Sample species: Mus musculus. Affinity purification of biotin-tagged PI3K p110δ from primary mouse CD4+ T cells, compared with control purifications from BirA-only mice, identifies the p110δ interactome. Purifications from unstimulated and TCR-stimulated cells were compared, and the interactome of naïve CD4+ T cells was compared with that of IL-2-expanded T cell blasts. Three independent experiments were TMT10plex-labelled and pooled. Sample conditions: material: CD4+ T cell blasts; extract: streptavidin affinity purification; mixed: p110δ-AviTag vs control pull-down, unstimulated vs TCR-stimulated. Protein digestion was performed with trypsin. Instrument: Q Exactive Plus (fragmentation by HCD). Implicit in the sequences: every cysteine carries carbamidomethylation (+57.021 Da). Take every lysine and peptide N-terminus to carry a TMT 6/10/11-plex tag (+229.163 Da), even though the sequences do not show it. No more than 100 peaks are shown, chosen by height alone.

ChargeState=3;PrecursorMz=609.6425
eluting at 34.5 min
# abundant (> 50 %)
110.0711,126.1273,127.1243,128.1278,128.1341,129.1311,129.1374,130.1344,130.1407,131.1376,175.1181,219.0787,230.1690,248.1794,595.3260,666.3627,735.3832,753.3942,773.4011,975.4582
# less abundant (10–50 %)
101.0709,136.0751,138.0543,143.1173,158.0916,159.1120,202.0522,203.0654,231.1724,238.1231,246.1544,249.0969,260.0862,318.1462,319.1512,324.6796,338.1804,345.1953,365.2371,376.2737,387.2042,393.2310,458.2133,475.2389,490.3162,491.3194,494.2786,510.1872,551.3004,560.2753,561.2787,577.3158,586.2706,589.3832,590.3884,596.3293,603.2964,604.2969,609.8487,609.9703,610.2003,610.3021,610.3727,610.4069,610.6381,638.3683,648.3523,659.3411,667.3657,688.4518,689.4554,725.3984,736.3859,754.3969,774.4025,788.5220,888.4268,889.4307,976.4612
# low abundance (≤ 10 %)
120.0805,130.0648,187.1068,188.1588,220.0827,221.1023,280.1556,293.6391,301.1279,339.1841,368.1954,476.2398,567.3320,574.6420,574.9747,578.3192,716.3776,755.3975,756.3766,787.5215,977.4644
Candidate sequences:
  YTTASVSDGLQHYR (99%)
Modifications: only the fixed ones; Error: -5.7 ppm; Backbone bonds with an ion: 13 of 13; Protein's organism: Mus musculus; Order not shown by the fragments: none
Assigned peaks: 101.0709 [imm(Q)], 110.0711 [imm(H)], 126.1273 [tag reporter], 127.1243 [tag reporter], 128.1278 [tag reporter], 128.1341 [tag reporter], 129.1311 [tag reporter], 129.1374 [tag reporter], 130.1344 [tag reporter], 130.1407 [tag reporter], 131.1376 [tag reporter], 136.0751 [imm(Y)], 158.0916 [y1-NH3], 159.1120 [SV-CO internal], 175.1181 [y1], 187.1068 [SV internal], 203.0654 [SD internal], 230.1690 [whole tag], 231.1724 [whole tag isotope], 238.1231 [y3 2+], 260.0862 [SDG internal], 293.6391 [y4-NH3 2+], 301.1279 [HY internal], 338.1804 [y2], 339.1841 [y2 isotope], 365.2371 [a1], 387.2042 [y6 2+], 393.2310 [b1], 458.2133 [y3-NH3], 475.2389 [y3], 476.2398 [y3 isotope], 494.2786 [b2], 567.3320 [a3], 577.3158 [b3-H2O], 578.3192 [b3-H2O isotope], 586.2706 [y4-NH3], 595.3260 [b3], 596.3293 [b3 isotope], 603.2964 [y4], 604.2969 [y4 isotope], 638.3683 [a4], 648.3523 [b4-H2O], 666.3627 [b4], 667.3657 [b4 isotope], 716.3776 [y5], 725.3984 [a5], 735.3832 [b5-H2O], 736.3859 [b5-H2O isotope], 753.3942 [b5], 754.3969 [b5 isotope], 755.3975 [b5 2nd isotope], 756.3766 [y6-NH3], 773.4011 [y6], 774.4025 [y6 isotope], 888.4268 [y7], 889.4307 [y7 isotope], 975.4582 [y8], 976.4612 [y8 isotope], 977.4644 [y8 2nd isotope]